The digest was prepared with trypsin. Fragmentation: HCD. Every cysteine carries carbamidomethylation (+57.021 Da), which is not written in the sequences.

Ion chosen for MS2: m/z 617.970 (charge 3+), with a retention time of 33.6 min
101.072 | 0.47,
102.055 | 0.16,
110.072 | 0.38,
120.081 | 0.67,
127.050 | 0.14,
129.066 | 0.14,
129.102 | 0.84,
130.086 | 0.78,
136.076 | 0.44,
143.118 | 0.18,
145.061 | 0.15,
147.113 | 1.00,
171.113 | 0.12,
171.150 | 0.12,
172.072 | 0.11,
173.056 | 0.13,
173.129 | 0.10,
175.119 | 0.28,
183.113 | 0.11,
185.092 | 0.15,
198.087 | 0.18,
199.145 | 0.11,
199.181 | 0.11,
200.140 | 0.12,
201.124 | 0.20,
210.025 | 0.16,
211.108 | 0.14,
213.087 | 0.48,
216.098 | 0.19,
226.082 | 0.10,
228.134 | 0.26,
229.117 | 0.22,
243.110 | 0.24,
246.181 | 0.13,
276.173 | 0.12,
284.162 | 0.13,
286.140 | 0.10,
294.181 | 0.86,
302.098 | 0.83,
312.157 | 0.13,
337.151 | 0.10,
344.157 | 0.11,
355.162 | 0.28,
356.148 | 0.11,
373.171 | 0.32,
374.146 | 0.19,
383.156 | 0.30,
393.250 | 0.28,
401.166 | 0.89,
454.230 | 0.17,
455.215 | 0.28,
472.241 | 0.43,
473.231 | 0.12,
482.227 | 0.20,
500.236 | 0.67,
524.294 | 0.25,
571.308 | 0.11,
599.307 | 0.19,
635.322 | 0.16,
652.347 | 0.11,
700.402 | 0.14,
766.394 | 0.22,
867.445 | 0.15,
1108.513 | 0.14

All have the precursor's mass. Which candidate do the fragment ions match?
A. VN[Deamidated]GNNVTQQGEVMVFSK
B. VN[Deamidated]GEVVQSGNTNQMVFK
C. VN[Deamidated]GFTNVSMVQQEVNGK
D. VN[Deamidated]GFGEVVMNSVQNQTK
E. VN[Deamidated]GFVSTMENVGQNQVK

B, i.e. VN[Deamidated]GEVVQSGNTNQMVFK. Matched ions (b and y): 1 for A, 10 for B, 1 for C, 1 for D and 2 for E.

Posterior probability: 99%
What each peak is: y1 = 147.113, y2 = 294.181, y3 = 393.250, y4 = 524.294, y5 = 652.347, y6 = 766.394, y7 = 867.445, b4 = 401.166, b5 = 500.236, b6 = 599.307, y1-H2O = 129.102, y1-NH3 = 130.086, y2-H2O = 276.173, y5-NH3 = 635.322, y10-NH3 = 1108.513, b4-H2O = 383.156, b5-H2O = 482.227, a4 = 373.171, a5 = 472.241, a6 = 571.308, internal-GEV = 286.140, internal-N[Deamidated]GE = 302.098, internal-TNQ = 344.157, Imm-Q = 101.072, Imm-E = 102.055, Imm-F = 120.081